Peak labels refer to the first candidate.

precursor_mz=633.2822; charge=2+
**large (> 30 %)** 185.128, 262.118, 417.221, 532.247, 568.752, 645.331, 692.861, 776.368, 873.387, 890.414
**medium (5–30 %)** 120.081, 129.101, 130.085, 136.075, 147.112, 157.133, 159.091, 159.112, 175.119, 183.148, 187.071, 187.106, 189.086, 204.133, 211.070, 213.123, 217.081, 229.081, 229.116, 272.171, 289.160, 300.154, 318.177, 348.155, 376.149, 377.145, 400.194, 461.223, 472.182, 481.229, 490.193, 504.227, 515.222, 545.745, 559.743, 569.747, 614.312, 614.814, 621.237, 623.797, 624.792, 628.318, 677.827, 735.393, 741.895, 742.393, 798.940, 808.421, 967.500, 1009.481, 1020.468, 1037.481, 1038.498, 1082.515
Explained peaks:
* 120.081 = imm(F)
* 175.119 = y1
* 211.070 = b2-H2O
* 229.081 = b2
* 262.118 = int FN
* 289.160 = y2
* 348.155 = a3
* 376.149 = b3
* 400.194 = y3-NH3
* 417.221 = y3
* 472.182 = b4-H2O
* 490.193 = b4
* 515.222 = y4-NH3
* 532.247 = y4
* 621.237 = b5
* 645.331 = y5
* 776.368 = y6
* 873.387 = y7-NH3
* 890.414 = y7
* 1020.468 = y8-NH3
* 1037.481 = y8
Sequences that fit:
1) (fo)-EAFNMIDQNR	fairly confident
PTMs: formylation on the N-terminus
Chemical formula: C52H80N16O19S
Monoisotopic mass: 1264.5506 Da
Cleavages seen: 8 of 9
Precursor neutral mass: 1264.550 Da
Order not shown by the fragments: E1-A2

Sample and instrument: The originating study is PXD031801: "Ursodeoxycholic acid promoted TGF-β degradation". Organism of origin: Mus musculus. Digestion protease: trypsin. Mass spectrometer: Orbitrap Fusion Lumos. Fragmentation method: HCD.